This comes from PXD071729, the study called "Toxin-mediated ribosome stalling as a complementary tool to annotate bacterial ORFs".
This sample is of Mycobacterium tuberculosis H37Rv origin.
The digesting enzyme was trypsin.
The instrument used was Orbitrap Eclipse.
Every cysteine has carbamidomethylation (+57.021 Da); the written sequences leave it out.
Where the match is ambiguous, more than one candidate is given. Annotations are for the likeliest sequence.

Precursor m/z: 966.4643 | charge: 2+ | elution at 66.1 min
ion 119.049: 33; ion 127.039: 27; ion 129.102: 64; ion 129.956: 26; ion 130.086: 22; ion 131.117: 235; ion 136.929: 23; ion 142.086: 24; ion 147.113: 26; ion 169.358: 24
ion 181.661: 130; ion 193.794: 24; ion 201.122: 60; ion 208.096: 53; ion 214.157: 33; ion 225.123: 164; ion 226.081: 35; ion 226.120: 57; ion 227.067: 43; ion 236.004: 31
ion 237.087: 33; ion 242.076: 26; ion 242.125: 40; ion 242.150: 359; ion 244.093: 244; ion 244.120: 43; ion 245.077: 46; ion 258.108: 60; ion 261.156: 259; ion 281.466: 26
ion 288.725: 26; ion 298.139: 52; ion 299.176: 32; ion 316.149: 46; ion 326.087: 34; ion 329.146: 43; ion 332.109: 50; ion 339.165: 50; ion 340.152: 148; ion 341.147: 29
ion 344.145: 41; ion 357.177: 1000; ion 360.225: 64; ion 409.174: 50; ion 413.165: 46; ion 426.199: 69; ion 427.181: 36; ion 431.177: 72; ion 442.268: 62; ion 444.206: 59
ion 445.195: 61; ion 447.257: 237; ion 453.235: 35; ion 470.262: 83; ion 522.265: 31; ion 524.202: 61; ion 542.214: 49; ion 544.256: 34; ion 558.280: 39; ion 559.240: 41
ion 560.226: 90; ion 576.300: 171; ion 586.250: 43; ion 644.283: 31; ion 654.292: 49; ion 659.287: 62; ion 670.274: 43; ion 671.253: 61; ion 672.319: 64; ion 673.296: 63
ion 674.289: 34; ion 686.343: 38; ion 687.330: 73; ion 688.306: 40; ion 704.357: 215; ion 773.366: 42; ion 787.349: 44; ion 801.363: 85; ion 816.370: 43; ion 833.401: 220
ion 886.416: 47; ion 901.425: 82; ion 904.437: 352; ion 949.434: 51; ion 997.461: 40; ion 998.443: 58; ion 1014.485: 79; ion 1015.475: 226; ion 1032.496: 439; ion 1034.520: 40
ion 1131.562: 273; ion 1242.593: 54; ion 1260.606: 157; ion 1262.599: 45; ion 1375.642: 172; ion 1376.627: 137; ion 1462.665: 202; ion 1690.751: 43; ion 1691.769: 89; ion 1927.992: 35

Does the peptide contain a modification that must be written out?
Nope.

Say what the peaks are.
129.102	y1-H2O
130.086	y1-NH3
147.113	y1
201.122	internal-LS
214.157	a2
225.123	b2-NH3
227.067	internal-DE-H2O
242.150	b2
244.093	internal-QD
245.077	internal-DE
258.108	internal-EQ
261.156	y2
298.139	internal-DLS-H2O
316.149	internal-DLS
329.146	internal-QAE
332.109	internal-SDE
339.165	b3-H2O
340.152	b3-NH3
344.145	internal-DEV
357.177	b3
360.225	y3
431.177	internal-DLSD
442.268	a4
444.206	y8-NH3^2
445.195	internal-LSDE
447.257	y4
453.235	b4-NH3
470.262	b4
576.300	y5
672.319	b6
686.343	y6-H2O
687.330	y6-NH3
704.357	y6
773.366	a7
801.363	b7
816.370	y7-NH3
833.401	y7
904.437	y8
1014.485	y9-H2O
1015.475	y9-NH3
1032.496	y9
1131.562	y10
1242.593	y11-H2O
1260.606	y11
1375.642	y12
1462.665	y13

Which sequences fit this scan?
LQDLSDEVQAEQESVNK (0.99)